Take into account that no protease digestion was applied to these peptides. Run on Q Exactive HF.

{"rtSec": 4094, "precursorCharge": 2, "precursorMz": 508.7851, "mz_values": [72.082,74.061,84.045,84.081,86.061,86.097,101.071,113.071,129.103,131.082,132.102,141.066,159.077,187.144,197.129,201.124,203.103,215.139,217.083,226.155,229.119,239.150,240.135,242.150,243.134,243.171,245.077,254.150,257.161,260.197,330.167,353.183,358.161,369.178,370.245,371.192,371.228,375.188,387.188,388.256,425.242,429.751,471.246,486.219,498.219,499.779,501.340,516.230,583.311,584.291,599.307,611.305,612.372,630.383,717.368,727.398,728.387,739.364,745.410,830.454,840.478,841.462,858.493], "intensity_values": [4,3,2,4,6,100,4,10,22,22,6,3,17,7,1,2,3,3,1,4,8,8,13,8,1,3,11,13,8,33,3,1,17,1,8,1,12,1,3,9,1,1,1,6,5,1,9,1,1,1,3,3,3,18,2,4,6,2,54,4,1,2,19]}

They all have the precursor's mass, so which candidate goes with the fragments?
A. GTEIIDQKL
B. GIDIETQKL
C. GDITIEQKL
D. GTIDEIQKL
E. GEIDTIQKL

D. Counting the matched b and y ions gives 6 for A, 3 for B, 5 for C, 11 for D and 5 for E.

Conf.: near certain, 99%
Assigned peaks: immonium T 74.061 | immonium E-H2O 84.045 | immonium K-NH3 84.081 | immonium L/I 86.097 | immonium Q 101.071 | a2 131.082 | y1 132.102 | b2-H2O 141.066 | b2 159.077 | TI-CO internal 187.144 | TI-H2O internal 197.129 | ID-CO internal 201.124 | TI internal 215.139 | DE-CO internal 217.083 | ID internal 229.119 | IQ internal 242.150 | EI internal 243.134 | y2-NH3 243.171 | DE internal 245.077 | b3-H2O 254.150 | QK internal 257.161 | y2 260.197 | TID internal 330.167 | EIQ-H2O internal 353.183 | IDE internal 358.161 | b4-H2O 369.178 | y3-H2O 370.245 | EIQ internal 371.192 | y3-NH3 371.228 | b4 387.188 | y3 388.256 | y7^2 429.751 | IDEI internal 471.246 | DEIQ internal 486.219 | b5-H2O 498.219 | precursor-H2O^2 499.779 | y4 501.340 | b5 516.230 | b6-H2O 611.305 | y5-H2O 612.372 | y5 630.383 | y6-H2O 727.398 | y6-NH3 728.387 | b7-H2O 739.364 | y6 745.410 | y7-H2O 840.478 | y7-NH3 841.462 | y7 858.493